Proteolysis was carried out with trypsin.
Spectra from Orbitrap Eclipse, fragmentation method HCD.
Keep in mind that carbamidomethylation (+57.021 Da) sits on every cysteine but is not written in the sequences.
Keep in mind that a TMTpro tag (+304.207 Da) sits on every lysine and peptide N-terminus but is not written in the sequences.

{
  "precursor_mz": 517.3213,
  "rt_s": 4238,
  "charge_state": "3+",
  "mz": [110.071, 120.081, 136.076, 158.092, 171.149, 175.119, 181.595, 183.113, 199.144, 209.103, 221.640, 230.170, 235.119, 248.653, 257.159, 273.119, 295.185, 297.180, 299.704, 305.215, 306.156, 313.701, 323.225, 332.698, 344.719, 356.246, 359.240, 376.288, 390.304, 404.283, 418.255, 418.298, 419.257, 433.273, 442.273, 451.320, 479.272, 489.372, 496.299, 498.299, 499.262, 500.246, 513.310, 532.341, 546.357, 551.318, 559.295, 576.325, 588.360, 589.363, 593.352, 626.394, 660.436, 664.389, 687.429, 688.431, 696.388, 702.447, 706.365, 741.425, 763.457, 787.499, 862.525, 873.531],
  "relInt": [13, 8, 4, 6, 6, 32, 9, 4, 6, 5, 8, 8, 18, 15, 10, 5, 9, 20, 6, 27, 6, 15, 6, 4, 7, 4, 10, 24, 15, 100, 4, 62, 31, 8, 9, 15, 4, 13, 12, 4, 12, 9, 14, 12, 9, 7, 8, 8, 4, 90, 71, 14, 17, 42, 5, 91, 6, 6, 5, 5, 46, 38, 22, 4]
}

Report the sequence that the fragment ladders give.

With m/z 517.3213 and charge 3+, the precursor has a neutral mass of 1548.942 Da.

y ladder as read from the C-terminus, with water plus a proton (19.018) as the base:
y1 175.119: +156.101 = R
y3 359.240: +184.121 = a gap (could be A + L/I, in either order)
y4 496.299: +137.059 = H
y5 593.352: +97.053 = P
y6 664.389: +71.037 = A
y7 763.457: +99.068 = V
y8 862.525: +99.068 = V
Final y -> MH+: 687.42 = a gap of unknown composition

b ions, from the N-terminus, starting at a proton (1.007):
b1 419.257: +418.250 = N with the terminal +304.21
b2 532.341: +113.084 = L/I
b3 589.363: +57.022 = G
b4 688.431: +99.068 = V
b5 787.499: +99.068 = V

The steps fix NLGVVVAPH[184.121 Da]R, where a mass stands for residues that they leave open. Mass does not tell L from I, so L stands for either.

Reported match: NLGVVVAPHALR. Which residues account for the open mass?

184.121 = AL (calculated 184.121)
Whole peptide: calculated 1548.942 Da, measured 1548.942.

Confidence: 99%
Annotated peaks: 688.431: b4+, 589.363: b3+, 593.352: y5+, 763.457: y7+, 664.389: y6+, 787.499: b5+, 175.119: y1+, 419.257: b1+, 305.215: whole tag, 862.525: y8+, 297.180: y5++, 235.119: internal PH, 660.436: a4+, 248.653: y4++, 110.071: immonium H, 496.299: y4+, 532.341: b2+, 359.240: y3+, 576.325: y5-NH3+, 158.092: y1-NH3+, 306.156: internal APH, 171.149: internal VV-CO, 199.144: internal VV, 209.103: internal HA, 479.272: y4-NH3+, 332.698: y6++